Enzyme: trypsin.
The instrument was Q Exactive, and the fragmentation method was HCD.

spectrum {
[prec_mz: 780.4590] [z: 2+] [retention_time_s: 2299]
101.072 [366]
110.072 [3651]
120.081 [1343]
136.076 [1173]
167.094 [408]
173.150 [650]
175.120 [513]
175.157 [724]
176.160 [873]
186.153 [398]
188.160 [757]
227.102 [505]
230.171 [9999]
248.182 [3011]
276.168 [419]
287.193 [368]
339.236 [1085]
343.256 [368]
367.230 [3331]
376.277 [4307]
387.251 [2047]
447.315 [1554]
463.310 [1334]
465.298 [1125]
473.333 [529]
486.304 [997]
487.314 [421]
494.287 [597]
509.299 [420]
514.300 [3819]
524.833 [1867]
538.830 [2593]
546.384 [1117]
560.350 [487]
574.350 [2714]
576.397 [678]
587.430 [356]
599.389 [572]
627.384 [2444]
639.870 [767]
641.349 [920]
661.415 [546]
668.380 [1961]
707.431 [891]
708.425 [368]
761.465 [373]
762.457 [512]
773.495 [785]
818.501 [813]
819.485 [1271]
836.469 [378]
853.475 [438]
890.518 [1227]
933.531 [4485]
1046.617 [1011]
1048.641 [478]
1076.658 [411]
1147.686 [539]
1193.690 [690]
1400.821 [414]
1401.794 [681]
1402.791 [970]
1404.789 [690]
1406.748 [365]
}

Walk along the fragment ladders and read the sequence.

Precursor m/z = 780.4590, charge = 2+, neutral mass = 1558.903 Da.

y series, read from the C-terminus, starting from water plus a proton (19.018):
y1 376.277: +357.259 = K(+229.16)
y2 463.310: +87.033 = S
y3 576.397: +113.087 = L/I
y4 707.431: +131.034 = M
y5 836.469: +129.038 = E
y6 933.531: +97.062 = P
y7 1046.617: +113.086 = L/I
y8 1193.690: +147.073 = F
Mass difference, last y ion to MH+: 366.22 = H with the terminal +229.16

We read the b series from the N-terminus, starting from a proton (1.007):
b1 367.230: +366.223 = H with the terminal +229.16
b2 514.300: +147.070 = F
b3 627.384: +113.084 = L/I
b5 853.475: +226.091 = tentatively E + P, order unknown

Peptide matched to the spectrum: [+229.1629]-HFLPEMLSK[+229.1629], computed mass 1558.895 Da. Caveat: nothing in these steps tells L from I.

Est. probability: 0.99
Fragment matches: [(110.072, "imm. H"), (120.081, "imm. F"), (230.171, "intact tag"), (339.236, "a1"), (367.230, "b1"), (376.277, "y1"), (463.310, "y2"), (486.304, "a2"), (514.300, "b2"), (576.397, "y3"), (599.389, "a3"), (627.384, "b3"), (707.431, "y4"), (836.469, "y5"), (853.475, "b5"), (933.531, "y6"), (1046.617, "y7"), (1193.690, "y8")]